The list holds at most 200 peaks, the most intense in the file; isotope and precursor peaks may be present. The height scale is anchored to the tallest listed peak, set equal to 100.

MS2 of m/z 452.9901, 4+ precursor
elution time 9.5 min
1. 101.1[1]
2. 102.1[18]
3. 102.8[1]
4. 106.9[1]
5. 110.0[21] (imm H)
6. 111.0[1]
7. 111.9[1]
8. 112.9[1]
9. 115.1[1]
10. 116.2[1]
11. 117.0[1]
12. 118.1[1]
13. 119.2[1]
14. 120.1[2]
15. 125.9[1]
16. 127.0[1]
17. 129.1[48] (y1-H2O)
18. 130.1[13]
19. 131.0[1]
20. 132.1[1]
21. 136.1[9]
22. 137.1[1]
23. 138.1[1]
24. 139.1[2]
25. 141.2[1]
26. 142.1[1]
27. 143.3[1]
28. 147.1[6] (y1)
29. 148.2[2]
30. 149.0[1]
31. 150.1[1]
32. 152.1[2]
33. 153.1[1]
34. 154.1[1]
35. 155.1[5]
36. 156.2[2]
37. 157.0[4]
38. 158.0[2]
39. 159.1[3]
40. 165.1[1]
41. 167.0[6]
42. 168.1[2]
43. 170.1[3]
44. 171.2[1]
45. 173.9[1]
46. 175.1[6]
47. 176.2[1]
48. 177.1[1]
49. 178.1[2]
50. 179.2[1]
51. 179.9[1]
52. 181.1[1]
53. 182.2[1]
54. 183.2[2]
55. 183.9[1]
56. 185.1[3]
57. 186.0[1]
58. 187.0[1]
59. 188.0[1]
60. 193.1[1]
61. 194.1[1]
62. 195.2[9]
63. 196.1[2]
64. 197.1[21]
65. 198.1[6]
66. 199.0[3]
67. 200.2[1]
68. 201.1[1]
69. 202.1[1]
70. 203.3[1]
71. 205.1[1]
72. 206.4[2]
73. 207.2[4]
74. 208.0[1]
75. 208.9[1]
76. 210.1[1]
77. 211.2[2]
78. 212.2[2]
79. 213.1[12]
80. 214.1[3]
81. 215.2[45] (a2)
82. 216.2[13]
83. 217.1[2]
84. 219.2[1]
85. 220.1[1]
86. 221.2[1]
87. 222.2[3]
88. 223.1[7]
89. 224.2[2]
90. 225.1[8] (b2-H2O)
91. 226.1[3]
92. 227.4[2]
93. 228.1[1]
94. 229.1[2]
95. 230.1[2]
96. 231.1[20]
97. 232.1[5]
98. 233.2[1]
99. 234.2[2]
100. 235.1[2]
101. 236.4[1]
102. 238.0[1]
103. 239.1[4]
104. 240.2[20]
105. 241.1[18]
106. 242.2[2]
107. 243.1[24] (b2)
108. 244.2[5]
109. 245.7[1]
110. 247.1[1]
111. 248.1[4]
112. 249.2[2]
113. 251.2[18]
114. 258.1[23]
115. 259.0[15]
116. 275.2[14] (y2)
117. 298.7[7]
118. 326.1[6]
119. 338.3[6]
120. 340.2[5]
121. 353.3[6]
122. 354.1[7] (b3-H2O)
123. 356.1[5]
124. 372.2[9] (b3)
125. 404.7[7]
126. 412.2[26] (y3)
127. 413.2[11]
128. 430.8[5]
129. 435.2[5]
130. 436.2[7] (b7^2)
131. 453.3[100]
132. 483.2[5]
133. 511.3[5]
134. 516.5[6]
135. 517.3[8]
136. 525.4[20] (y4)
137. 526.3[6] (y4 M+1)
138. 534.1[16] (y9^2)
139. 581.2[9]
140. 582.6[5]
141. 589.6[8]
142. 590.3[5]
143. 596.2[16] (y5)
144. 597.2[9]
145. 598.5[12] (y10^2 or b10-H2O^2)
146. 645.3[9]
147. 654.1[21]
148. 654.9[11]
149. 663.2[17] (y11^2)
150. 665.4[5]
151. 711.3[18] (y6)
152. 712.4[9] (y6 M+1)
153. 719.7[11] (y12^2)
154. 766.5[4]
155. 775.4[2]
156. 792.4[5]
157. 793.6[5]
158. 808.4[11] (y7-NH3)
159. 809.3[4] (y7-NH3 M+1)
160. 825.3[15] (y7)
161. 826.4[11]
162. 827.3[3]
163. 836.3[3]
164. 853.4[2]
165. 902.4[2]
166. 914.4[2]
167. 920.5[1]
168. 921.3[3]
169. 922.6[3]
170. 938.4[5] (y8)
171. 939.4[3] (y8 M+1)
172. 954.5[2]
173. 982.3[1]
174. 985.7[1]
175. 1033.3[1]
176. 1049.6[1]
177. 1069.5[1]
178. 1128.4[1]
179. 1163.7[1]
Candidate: IEELEEKLNDALHQK, high
PTMs: none; Chemical formula: C78H129N21O28; Calculated mass: 1807.9316 Da; Precursor mass error: -0.2 ppm; Explained intensity: 35%; Observed mass: 1807.931 Da; Order not shown by the fragments: I1-E2

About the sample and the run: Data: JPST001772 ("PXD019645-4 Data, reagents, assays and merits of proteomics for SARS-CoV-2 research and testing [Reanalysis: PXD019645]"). enzyme=trypsin. MS/MS acquired on Orbitrap Fusion Lumos. The fragment scans are low resolution (about ±0.5 m/z).